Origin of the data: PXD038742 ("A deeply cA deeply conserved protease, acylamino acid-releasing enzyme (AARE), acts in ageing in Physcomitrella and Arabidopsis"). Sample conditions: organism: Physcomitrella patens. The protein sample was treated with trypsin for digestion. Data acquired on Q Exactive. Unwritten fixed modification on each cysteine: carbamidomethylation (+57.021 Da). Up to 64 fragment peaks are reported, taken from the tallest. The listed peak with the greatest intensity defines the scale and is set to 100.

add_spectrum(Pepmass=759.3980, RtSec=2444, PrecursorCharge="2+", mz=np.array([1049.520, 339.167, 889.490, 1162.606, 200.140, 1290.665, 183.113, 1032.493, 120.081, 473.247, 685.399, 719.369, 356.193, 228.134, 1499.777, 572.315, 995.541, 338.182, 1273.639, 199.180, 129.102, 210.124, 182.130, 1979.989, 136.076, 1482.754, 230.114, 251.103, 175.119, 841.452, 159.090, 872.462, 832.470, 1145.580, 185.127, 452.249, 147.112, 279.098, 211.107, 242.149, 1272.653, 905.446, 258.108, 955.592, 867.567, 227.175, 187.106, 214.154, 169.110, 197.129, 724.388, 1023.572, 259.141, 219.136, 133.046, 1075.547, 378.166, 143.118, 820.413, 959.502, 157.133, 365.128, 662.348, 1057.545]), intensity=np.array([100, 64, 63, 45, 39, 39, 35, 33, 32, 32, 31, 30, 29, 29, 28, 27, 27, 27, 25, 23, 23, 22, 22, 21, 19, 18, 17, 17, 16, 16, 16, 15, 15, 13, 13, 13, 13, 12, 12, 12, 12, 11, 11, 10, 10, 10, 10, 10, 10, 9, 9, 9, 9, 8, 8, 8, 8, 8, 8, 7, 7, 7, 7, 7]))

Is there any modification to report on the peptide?
The answer is no.

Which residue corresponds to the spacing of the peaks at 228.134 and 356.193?
The residue mass of glutamine (Q) is 128.059, which matches the gap of 128.059.

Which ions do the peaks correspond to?
y2 230.114, y4 473.247, y5 572.315, y6 685.399, y7 832.470, y8 889.490, y9 1049.520, y10 1162.606, y11 1290.665, b2 228.134, b3 356.193, y8-NH3 872.462, y9-NH3 1032.493, y10-NH3 1145.580, y11-H2O 1272.653, y11-NH3 1273.639, b2-H2O 210.124, b2-NH3 211.107, b3-H2O 338.182, b3-NH3 339.167, b4-NH3 452.249, a2 200.140, int. VS 187.106, int. QI-CO 214.154, int. QI 242.149, int. CGF 365.128, F immonium 120.081

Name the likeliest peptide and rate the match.
#1 QVQICGFLVSRPN 99%

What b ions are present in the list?
b2 and b3.

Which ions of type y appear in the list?
y2, y4, y5, y6, y7, y8, y9, y10 and y11.

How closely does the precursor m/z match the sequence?
The m/z should be 759.3983 in theory, so the error is -0.4 ppm.